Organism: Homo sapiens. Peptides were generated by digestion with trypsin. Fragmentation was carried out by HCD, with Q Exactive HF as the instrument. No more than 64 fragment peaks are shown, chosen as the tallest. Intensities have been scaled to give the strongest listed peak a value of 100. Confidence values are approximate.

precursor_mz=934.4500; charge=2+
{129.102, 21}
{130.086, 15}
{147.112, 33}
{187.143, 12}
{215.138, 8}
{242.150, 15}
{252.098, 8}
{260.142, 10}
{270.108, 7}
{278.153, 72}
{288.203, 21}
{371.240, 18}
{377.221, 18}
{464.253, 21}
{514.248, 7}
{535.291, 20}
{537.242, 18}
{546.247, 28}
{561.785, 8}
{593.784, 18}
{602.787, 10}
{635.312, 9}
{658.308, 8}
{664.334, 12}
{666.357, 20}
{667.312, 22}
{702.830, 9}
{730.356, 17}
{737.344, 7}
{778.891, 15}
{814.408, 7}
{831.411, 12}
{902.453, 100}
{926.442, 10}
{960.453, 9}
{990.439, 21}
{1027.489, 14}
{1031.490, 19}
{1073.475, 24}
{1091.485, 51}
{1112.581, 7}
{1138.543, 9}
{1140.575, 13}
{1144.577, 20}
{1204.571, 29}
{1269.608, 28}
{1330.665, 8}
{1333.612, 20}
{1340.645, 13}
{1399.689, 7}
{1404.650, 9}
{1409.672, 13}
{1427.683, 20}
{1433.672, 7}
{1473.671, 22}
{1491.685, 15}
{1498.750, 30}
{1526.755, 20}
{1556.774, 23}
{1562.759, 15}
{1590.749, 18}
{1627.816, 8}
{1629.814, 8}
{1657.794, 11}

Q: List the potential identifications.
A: TIRPM(ox)DMETIEASVMK (99%)

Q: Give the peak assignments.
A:
129.102	y1-H2O
130.086	y1-NH3
147.112	y1
187.143	a2
215.138	b2
260.142	y2-H2O
278.153	y2
371.240	b3
377.221	y3
464.253	y4
535.291	y5
537.242	b9-H2O++
546.247	b9++
593.784	b10-H2O++
602.787	b10++
658.308	b11-H2O++
664.334	y6
666.357	b6-CH4SO
667.312	b11++
702.830	b12++
730.356	b6
737.344	b13-H2O++
902.453	p-CH4SO++
926.442	b8-CH4SO
990.439	b8
1027.489	b9-CH4SO
1073.475	b9-H2O
1091.485	b9
1138.543	y10
1140.575	b10-CH4SO
1204.571	b10
1269.608	b11-CH4SO
1333.612	b11
1340.645	b12-CH4SO
1404.650	b12
1427.683	b13-CH4SO
1433.672	y13-CH4SO
1473.671	b13-H2O
1491.685	b13
1526.755	b14-CH4SO
1562.759	a14
1590.749	b14
1657.794	b15-CH4SO

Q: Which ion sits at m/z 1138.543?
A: mz=1138.543; ion=y10; description=the last 10 residues (METIEASVMK), charge 1+

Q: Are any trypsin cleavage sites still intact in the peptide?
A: Count: 0.

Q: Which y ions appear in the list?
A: y1, y2, y3, y4, y5, y6 and y10.

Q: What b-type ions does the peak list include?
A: b2, b3, b6, b8, b9, b10, b11, b12, b13 and b14.